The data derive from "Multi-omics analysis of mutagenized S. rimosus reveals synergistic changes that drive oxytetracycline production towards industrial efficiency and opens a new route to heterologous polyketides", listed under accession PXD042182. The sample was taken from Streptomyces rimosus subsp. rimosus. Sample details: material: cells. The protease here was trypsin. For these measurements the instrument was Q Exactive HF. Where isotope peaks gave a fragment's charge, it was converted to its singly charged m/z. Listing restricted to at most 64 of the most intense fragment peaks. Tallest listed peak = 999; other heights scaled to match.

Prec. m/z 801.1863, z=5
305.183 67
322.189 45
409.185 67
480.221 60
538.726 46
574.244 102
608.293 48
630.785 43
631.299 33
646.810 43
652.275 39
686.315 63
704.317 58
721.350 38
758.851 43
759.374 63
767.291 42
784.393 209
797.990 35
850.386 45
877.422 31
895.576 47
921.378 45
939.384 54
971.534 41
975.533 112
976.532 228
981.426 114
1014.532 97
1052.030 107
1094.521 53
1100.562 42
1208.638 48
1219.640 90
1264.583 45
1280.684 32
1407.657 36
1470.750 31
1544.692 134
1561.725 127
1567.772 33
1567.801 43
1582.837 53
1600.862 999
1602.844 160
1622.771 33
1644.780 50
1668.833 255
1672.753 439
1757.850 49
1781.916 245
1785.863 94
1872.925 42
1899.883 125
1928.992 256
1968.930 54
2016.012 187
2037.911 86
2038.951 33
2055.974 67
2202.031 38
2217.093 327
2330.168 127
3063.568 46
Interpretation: AAEHAGDDATHAIFHQLNSSFITPFDREDIYNLASK
Conf.: 0.99
Not ruled out: none found
Chemical formula: C177H261N49O58; Monoisotopic mass: 4000.8980 Da; Error: -0.7 ppm; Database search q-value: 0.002; From protein: Pit accessory protein (SRIMR7_16815, A0ABY3Z185); Residues: 50-85; Residues the ladder does not order: A1-H4, G6-D7, A9-T10, F25-D26, R27-L33, A34-K36
Annotation: y3 (305.18), y10 (1208.64), y12 (1470.75), y13 (1567.77), y13++ (784.39), y14 (1668.83), y15 (1781.92), y16 (1928.99), y17 (2016.01), y18++ (1052.03), y19 (2217.09), y20 (2330.17), y26 (3063.57), b4 (409.19), b5 (480.22), b7 (652.28), b8 (767.29), b10 (939.38), b11++ (538.73), b12++ (574.24), b13++ (630.79), b14 (1407.66), b14++ (704.32), b15 (1544.69), b16 (1672.75), b17 (1785.86), b18 (1899.88), b10-H2O (921.38), b19-H2O (1968.93), a16 (1644.78), a17 (1757.85), int. HAI (322.19)